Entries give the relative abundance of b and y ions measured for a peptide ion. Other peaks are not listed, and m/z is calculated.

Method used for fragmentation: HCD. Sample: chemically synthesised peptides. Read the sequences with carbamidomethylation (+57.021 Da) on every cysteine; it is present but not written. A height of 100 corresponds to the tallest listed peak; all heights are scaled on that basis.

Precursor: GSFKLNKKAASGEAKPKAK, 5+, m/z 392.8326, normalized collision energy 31
145.061 23 b_2+
147.113 48 y_1+
218.150 21 y_2+
222.152 31 y_4++
286.200 2 y_5++
292.129 2 b_3+
305.847 1 y_9+++
321.719 12 y_6++
329.526 3 y_10+++
346.245 10 y_3+
349.210 2 b_10+++
386.240 9 y_7++
395.903 2 y_12+++
397.228 2 b_12+++
414.751 13 y_8++
438.602 2 y_13+++
443.298 100 y_4+
452.274 6 b_8++
458.267 18 y_9++
487.793 8 b_9++
493.785 16 y_10++
514.310 18 y_15+++
523.311 11 b_10++
529.304 16 y_11++
533.308 6 b_5+
557.009 8 y_16+++
571.393 4 y_5+
593.351 11 y_12++
595.338 3 b_12++
642.430 6 y_6+
659.859 2 b_13++
695.378 4 b_14++
714.420 3 y_14++
770.962 3 y_15++
771.472 3 y_7+
828.494 6 y_8+
915.526 3 y_9+
986.563 3 y_10+
1057.600 2 y_11+

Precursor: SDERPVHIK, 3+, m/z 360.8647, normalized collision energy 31
147.113 100 y_1+
199.132 9 y_3++
203.066 26 b_2+
244.609 7 b_4++
260.197 65 y_2+
293.135 5 b_5++
297.192 6 y_5++
375.243 18 y_6++
397.256 25 y_3+
411.199 1 b_7++
439.764 62 y_7++
488.210 14 b_4+
496.324 6 y_4+
497.277 50 y_8++
585.263 3 b_5+
593.377 21 y_5+
684.331 17 b_6+
821.390 4 b_7+

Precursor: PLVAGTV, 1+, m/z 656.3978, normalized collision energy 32
211.144 100 b_2+
219.134 6 y_2+
276.155 5 y_3+
310.213 76 b_3+
347.193 2 y_4+
381.250 39 b_4+
438.271 15 b_5+
446.261 6 y_5+
539.319 15 b_6+

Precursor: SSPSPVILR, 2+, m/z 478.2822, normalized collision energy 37
175.071 13 b_2+
175.119 19 y_1+
272.124 1 b_3+
288.203 7 y_2+
299.208 57 y_5++
342.724 3 y_6++
391.250 3 y_7++
401.287 30 y_3+
500.355 22 y_4+
597.408 100 y_5+
684.440 39 y_6+
781.493 32 y_7+

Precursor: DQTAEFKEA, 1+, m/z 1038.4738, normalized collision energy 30
219.098 2 y_2+
244.093 69 b_2+
345.140 59 b_3+
347.193 87 y_3+
416.178 46 b_4+
494.261 76 y_4+
545.220 100 b_5+
623.304 28 y_5+
692.289 36 b_6+
694.341 21 y_6+
795.388 15 y_7+
820.384 9 b_7+
923.447 15 y_8+
949.426 96 b_8+

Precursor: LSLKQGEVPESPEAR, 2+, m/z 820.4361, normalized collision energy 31
175.119 5 y_1+
201.123 6 b_2+
246.156 13 y_2+
442.302 6 b_4+
472.251 11 y_4+
559.283 18 y_5+
570.361 20 b_5+
627.382 3 b_6+
663.836 25 y_12++
688.326 3 y_6+
720.378 10 y_13++
756.425 8 b_7+
763.894 6 y_14++
785.379 100 y_7+
855.493 15 b_8+
884.447 26 y_8+
1013.490 10 y_9+
1070.511 72 y_10+
1081.589 3 b_10+
1168.621 2 b_11+
1198.570 60 y_11+
1326.665 8 y_12+

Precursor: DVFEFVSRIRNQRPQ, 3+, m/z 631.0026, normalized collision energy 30
147.076 29 y_1+
215.103 29 b_2+
244.129 14 y_2+
625.338 100 b_10++
838.953 14 y_13++

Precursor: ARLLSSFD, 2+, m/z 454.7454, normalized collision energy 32
134.045 47 y_1+
228.146 8 b_2+
281.113 27 y_2+
341.230 8 b_3+
454.314 23 b_4+
541.346 19 b_5+
628.378 100 b_6+
775.446 17 b_7+

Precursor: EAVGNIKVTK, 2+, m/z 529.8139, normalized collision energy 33
147.113 23 y_1+
201.087 51 b_2+
248.160 28 y_2+
300.155 4 b_3+
347.229 13 y_3+
351.729 5 y_6++
380.240 22 y_7++
429.774 33 y_8++
465.293 12 y_9++
471.220 2 b_5+
475.324 22 y_4+
584.304 2 b_6+
588.408 15 y_5+
702.451 15 y_6+
759.472 100 y_7+
811.467 5 b_8+
858.541 35 y_8+
912.515 5 b_9+
929.578 5 y_9+

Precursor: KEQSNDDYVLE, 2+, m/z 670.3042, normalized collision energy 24
148.060 27 y_1+
261.145 93 y_2+
360.213 4 y_3+
386.203 3 b_3+
409.170 1 b_7++
490.701 11 b_8++
540.236 19 b_9++
596.778 6 b_10++
702.305 1 b_6+
817.332 9 b_7+
980.396 37 b_8+
1079.464 100 b_9+
1192.548 14 b_10+

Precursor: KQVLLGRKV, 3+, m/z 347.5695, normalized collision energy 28
118.086 2 y_1+
230.156 1 y_4++
246.181 3 y_2+
257.161 4 b_2+
286.698 11 y_5++
343.240 9 y_6++
356.229 25 b_3+
392.774 5 y_7++
398.264 4 b_7++
402.282 2 y_3+
456.803 5 y_8++
459.304 100 y_4+
469.313 19 b_4+
572.388 73 y_5+
685.472 39 y_6+
784.540 3 y_7+
795.520 3 b_7+